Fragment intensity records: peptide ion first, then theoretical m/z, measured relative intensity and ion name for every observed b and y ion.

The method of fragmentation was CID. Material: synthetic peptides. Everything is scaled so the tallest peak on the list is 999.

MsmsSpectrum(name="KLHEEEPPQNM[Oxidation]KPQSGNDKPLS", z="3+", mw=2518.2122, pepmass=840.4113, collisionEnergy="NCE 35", moz=np.array([280.158, 316.187, 337.179, 379.245, 409.206, 432.217, 444.282, 473.235, 480.743, 508.288, 521.762, 544.772, 559.309, 585.809, 601.794, 637.330, 659.327, 673.352, 675.311, 716.348, 730.373, 766.373, 780.378, 787.885, 817.405, 828.904, 851.914, 863.426, 877.431, 895.431, 923.941, 960.479, 1006.473, 1038.476, 1042.516, 1070.994, 1088.537, 1139.524, 1151.050, 1170.611, 1196.066, 1202.580, 1207.592, 1317.647, 1349.615, 1477.710, 1753.854]), h=np.array([4, 204, 4, 59, 14, 9, 116, 11, 21, 63, 32, 9, 50, 34, 82, 118, 22, 31, 143, 34, 199, 776, 44, 523, 150, 270, 75, 68, 999, 22, 39, 28, 415, 600, 626, 509, 93, 240, 13, 32, 71, 61, 4, 21, 36, 12, 4]), ion=["y5++", "y3", "y6++", "b3", "y8++", "b7++", "y4", "y9++", "b8++", "b4", "y10++", "b9++", "y5", "y11++", "b10++", "b5", "y12++", "y6", "b11++", "y13++", "y7", "b6", "y14++", "b13++", "y8", "y15++", "b14++", "b7", "y16++", "b15++", "b16++", "b8", "y18++", "b18++", "y10", "y19++", "b9", "y20++", "b20++", "y11", "y21++", "b10", "b21++", "y12", "b11", "b12", "y16"])

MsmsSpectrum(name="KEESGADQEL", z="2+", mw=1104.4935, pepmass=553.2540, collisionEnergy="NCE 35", moz=np.array([258.145, 261.145, 301.643, 387.187, 389.203, 474.219, 487.707, 504.230, 531.241, 575.267, 602.278, 632.289, 717.305, 719.321, 845.364, 848.363, 974.406, 977.406]), h=np.array([67, 114, 5, 182, 107, 207, 999, 237, 242, 21, 349, 67, 228, 241, 371, 29, 307, 49]), ion=["b2", "y2", "b6++", "b3", "y3", "b4", "b9++", "y4", "b5", "y5", "b6", "y6", "b7", "y7", "b8", "y8", "b9", "y9"])

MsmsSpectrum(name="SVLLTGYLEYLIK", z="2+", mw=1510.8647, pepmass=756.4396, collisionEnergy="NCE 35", moz=np.array([260.197, 300.192, 373.281, 389.739, 413.276, 471.271, 499.781, 514.324, 536.344, 550.305, 571.345, 606.847, 663.389, 665.387, 734.408, 778.471, 847.492, 941.534, 976.535, 998.556, 1099.603, 1139.598, 1212.688, 1252.682, 1325.771, 1365.766]), h=np.array([55, 242, 107, 30, 172, 99, 47, 250, 322, 92, 146, 118, 332, 439, 807, 255, 198, 232, 221, 999, 824, 102, 238, 217, 123, 321]), ion=["y2", "b3", "y3", "y6++", "b4", "y7++", "y8++", "b5", "y4", "y9++", "b6", "y10++", "y11++", "y5", "b7", "y6", "b8", "y7", "b9", "y8", "y9", "b10", "y10", "b11", "y11", "b12"])

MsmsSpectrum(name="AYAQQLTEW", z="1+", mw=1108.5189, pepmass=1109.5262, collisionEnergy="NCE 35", moz=np.array([334.140, 434.203, 435.187, 548.271, 562.262, 675.346, 676.330, 776.394, 804.389, 875.426, 905.436, 1038.489]), h=np.array([3, 23, 14, 17, 92, 305, 90, 240, 82, 68, 999, 4]), ion=["y2", "b4", "y3", "y4", "b5", "b6", "y5", "b7", "y6", "y7", "b8", "y8"])

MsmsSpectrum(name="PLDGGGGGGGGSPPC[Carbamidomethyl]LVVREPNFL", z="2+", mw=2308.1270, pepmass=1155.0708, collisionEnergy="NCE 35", moz=np.array([326.171, 383.193, 393.213, 440.214, 490.266, 497.235, 554.257, 611.278, 619.309, 668.300, 720.887, 725.321, 764.403, 775.410, 782.343, 792.914, 821.424, 845.920, 849.935, 869.375, 874.478, 878.446, 910.441, 935.467, 958.968, 963.978, 966.428, 973.547, 1050.002, 1063.480, 1086.631, 1223.511, 1246.661, 1336.595, 1343.714, 1435.663, 1440.767, 1527.799, 1534.732, 1584.820, 1641.842, 1690.833, 1698.863, 1755.885, 1812.906, 1819.876, 1869.928, 1916.928, 1926.949, 1983.971]), h=np.array([5, 11, 3, 22, 117, 32, 19, 11, 24, 15, 36, 22, 33, 476, 31, 10, 11, 27, 6, 224, 338, 10, 120, 29, 39, 27, 42, 189, 35, 31, 107, 38, 30, 65, 97, 127, 999, 93, 186, 62, 59, 99, 53, 44, 31, 191, 20, 4, 11, 17]), ion=["b3", "b4", "y3", "b5", "y4", "b6", "b7", "b8", "y5", "b9", "y12++", "b10", "y13++", "y6", "b11", "y14++", "y15++", "b19++", "y16++", "b12", "y7", "y17++", "b20++", "y19++", "b21++", "y20++", "b13", "y8", "y22++", "b14", "y9", "b15", "y10", "b16", "y11", "b17", "y12", "y13", "b18", "y14", "y15", "b19", "y16", "y17", "y18", "b20", "y19", "b21", "y20", "y21"])

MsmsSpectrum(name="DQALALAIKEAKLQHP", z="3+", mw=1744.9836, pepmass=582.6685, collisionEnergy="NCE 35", moz=np.array([191.098, 244.093, 253.130, 311.687, 315.130, 347.206, 381.188, 428.214, 475.775, 494.272, 499.251, 527.301, 532.317, 567.835, 612.335, 622.367, 624.377, 659.896, 683.372, 683.409, 693.404, 716.438, 747.438, 751.956, 796.456, 815.967, 815.986, 822.447, 924.551, 950.542, 1053.594, 1063.626, 1124.631, 1134.663, 1247.747, 1252.726, 1365.810, 1493.869]), h=np.array([2, 124, 15, 5, 98, 55, 10, 30, 17, 40, 20, 21, 32, 39, 22, 17, 136, 225, 29, 29, 26, 214, 22, 999, 22, 433, 433, 24, 3, 9, 14, 3, 6, 1, 1, 1, 1, 1]), ion=["y3++", "b2", "y2", "y5++", "b3", "y6++", "y3", "b4", "y8++", "y4", "b5", "b10++", "y9++", "y10++", "b6", "y5", "y11++", "y12++", "b7", "b13++", "y6", "y13++", "b14++", "y14++", "b8", "b15++", "y15++", "y7", "b9", "y8", "b10", "y9", "b11", "y10", "y11", "b12", "b13", "b14"])

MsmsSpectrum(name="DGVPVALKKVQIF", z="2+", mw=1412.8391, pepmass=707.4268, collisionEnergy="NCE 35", moz=np.array([272.124, 279.170, 369.177, 407.229, 438.289, 468.245, 473.808, 504.316, 506.297, 523.342, 539.282, 568.345, 571.868, 621.403, 624.887, 634.392, 649.913, 652.366, 762.487, 780.461, 875.571, 908.556, 946.608, 1007.625, 1045.677, 1135.683, 1142.730, 1248.767]), h=np.array([45, 33, 10, 17, 9, 24, 49, 10, 11, 18, 31, 29, 999, 36, 228, 128, 497, 52, 109, 10, 93, 20, 112, 36, 25, 43, 104, 7]), ion=["b3", "y2", "b4", "y3", "y7++", "b5", "y8++", "b10++", "y4", "y9++", "b6", "b11++", "y10++", "y11++", "b12++", "y5", "y12++", "b7", "y6", "b8", "y7", "b9", "y8", "b10", "y9", "b11", "y10", "b12"])

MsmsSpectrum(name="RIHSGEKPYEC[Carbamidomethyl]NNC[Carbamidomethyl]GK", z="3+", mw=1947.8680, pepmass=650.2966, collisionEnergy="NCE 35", moz=np.array([204.129, 204.134, 270.192, 276.156, 340.677, 364.165, 404.725, 407.251, 441.166, 453.251, 478.208, 494.283, 522.697, 534.783, 551.305, 571.224, 592.251, 599.304, 635.271, 679.320, 680.347, 728.303, 736.341, 752.281, 771.819, 793.362, 808.442, 840.349, 873.378, 881.324, 896.891, 901.888, 1044.387, 1141.440, 1197.601, 1269.535, 1455.599, 1471.675, 1542.631]), h=np.array([22, 22, 43, 53, 43, 82, 191, 125, 5, 131, 61, 87, 54, 141, 113, 812, 82, 281, 349, 50, 573, 51, 92, 369, 31, 118, 999, 45, 86, 687, 62, 283, 214, 505, 9, 12, 10, 4, 4]), ion=["b3++", "y2", "b2", "b5++", "b6++", "y3", "b7++", "b3", "y7++", "b8++", "y4", "b4", "y8++", "b9++", "b5", "y9++", "y5", "b10++", "y10++", "b11++", "b6", "y12++", "b12++", "y6", "y13++", "b13++", "b7", "y14++", "b14++", "y7", "y15++", "b15++", "y8", "y9", "b10", "y10", "y12", "b12", "y13"])